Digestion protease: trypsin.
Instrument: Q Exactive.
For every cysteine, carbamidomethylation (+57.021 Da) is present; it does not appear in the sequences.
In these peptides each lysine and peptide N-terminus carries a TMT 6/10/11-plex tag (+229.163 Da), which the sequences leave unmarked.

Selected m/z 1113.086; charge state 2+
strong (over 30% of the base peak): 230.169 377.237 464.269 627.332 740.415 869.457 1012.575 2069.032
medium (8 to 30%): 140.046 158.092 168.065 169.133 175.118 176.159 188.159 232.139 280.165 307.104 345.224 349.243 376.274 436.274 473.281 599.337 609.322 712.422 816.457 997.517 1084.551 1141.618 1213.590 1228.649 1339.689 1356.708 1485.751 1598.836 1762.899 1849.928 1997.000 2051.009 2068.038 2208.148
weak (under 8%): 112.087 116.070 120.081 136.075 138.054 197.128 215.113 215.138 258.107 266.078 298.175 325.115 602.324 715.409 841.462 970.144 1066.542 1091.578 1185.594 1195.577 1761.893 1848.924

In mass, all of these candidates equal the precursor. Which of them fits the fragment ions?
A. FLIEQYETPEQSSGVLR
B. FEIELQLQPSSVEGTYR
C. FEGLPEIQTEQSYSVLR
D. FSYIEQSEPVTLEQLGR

FSYIEQSEPVTLEQLGR, choice D. Ion types: b and y; matched: 3 for A, 3 for B, 3 for C and 23 for D.

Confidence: 99%
Matched peaks: y1 +R at 175.118; y2 +G at 232.139; y3 +L at 345.224; y4 +Q at 473.281; y5 +E at 602.324; y6 +L at 715.409; y7 +T at 816.457; y9 +PV at 1012.575; y10 +E at 1141.618; y11 +S at 1228.649; y12 +Q at 1356.708; y13 +E at 1485.751; y14 +I at 1598.836; y15 +Y at 1761.893; y16 +S at 1848.924; b1 +F at 377.237; b2 +S at 464.269; b3 +Y at 627.332; b4 +I at 740.415; b5 +E at 869.457; b6 +Q at 997.517; b7 +S at 1084.551; b8 +E at 1213.590; y1-NH3 at 158.092; y2-NH3 at 215.113; y12-NH3 at 1339.689; b3-H2O at 609.322; b7-H2O at 1066.542; b8-H2O at 1195.577; a1 at 349.243; a2 at 436.274; a3 at 599.337; a4 at 712.422; a5 at 841.462; a8 at 1185.594; internal PV-CO at 169.133; internal PV at 197.128; internal TL at 215.138; internal EQ at 258.107; internal PVT-H2O at 280.165; internal PVT at 298.175; imm R-NH3 at 112.087; imm F at 120.081; imm Y at 136.075; cleaved tag at 230.169